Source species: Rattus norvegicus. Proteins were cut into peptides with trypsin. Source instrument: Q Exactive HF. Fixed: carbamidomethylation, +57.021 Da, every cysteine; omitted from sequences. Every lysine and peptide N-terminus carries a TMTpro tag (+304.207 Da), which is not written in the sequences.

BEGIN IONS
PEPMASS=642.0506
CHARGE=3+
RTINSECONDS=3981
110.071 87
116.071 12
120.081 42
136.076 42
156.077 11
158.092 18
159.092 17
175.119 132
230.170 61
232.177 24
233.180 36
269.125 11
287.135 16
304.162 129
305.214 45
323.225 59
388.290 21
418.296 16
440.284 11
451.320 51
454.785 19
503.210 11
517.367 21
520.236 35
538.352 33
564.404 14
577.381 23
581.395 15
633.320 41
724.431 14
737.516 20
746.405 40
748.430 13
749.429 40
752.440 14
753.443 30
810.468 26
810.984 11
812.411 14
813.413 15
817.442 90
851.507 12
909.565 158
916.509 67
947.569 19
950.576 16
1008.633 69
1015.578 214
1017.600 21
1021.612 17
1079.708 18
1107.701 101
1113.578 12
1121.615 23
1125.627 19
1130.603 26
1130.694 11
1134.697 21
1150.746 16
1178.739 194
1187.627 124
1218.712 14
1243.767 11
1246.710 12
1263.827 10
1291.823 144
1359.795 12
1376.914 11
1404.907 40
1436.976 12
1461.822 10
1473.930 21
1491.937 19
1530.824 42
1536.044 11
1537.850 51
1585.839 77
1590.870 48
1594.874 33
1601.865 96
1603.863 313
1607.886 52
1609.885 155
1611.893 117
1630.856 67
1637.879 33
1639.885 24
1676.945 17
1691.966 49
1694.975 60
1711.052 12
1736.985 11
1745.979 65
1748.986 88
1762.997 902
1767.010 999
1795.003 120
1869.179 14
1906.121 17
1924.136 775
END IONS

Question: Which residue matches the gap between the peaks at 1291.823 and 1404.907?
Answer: The peaks are 113.084 apart, matching leucine or isoleucine (L/I) with residue mass 113.084.

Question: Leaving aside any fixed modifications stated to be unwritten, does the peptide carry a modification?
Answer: No, none to report.

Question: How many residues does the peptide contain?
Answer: Length: 12 residues.

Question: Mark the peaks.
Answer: 175.119 y1 +R | 304.162 y2 +E | 520.236 y4 +SE | 633.320 y5 +L | 746.405 y6 +L | 817.442 y7 +A | 916.509 y8 +V | 1015.578 y9 +V | 1130.603 y10 +D | 1187.627 y11 +G | 737.516 b1 +K | 909.565 b3 +GD | 1008.633 b4 +V | 1107.701 b5 +V | 1178.739 b6 +A | 1291.823 b7 +L | 1404.907 b8 +L | 1491.937 b9 +S | 158.092 y1-NH3 | 287.135 y2-NH3 | 503.210 y4-NH3 | 1113.578 y10-NH3 | 1473.930 b9-H2O | 1079.708 a5 | 1150.746 a6 | 1263.827 a7 | 1376.914 a8 | 1924.136 precursor | 305.214 tag ion

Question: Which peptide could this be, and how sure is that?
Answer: KGDVVALLSEER
Chance of being right: 99%
Not ruled out: none

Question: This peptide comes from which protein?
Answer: SH3 domain-binding protein 4 (Sh3bp4, Q9JJS5), residues 677 to 688.

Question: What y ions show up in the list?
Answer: y1, y2, y4, y5, y6, y7, y8, y9, y10 and y11.